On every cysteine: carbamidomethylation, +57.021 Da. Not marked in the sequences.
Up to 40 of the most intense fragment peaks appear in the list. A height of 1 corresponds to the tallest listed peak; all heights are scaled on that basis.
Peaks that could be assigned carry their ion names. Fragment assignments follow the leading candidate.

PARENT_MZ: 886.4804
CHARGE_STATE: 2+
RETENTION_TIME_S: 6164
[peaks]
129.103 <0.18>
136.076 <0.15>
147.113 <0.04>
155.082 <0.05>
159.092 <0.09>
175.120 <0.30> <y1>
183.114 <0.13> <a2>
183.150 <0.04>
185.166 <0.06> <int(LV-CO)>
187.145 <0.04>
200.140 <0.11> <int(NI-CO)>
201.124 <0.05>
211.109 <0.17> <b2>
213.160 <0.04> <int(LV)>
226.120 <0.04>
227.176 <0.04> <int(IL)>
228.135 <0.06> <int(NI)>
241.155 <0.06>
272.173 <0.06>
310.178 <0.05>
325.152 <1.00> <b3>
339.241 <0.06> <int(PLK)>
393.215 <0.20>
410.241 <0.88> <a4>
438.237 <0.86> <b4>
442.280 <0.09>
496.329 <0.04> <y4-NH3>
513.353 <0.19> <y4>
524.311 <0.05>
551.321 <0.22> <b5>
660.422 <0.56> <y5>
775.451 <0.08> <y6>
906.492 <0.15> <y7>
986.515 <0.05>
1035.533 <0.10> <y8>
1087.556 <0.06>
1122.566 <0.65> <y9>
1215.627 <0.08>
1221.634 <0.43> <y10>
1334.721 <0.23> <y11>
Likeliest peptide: [Gln->pyro-Glu]-QVNILVSEMDFPLKR
Conf.: 0.99
Mods: cyclisation to pyroglutamate on the N-terminus | Mass error: +7.0 ppm | Bond coverage: 11 of 14 | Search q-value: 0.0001 | Species: Kuenenia stuttgartiensis | Precursor neutral mass: 1770.946 Da | Stretches of unproven order: Q1-V2, P12-K14

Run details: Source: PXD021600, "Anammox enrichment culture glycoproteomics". Species in the dataset: Candidatus Kuenenia stuttgartensis and Candidatus Brocadia sapporoensis. Sample details: material: enrichment culture biomass. Peptides were produced with trypsin as the protease. Setup: Q Exactive, HCD.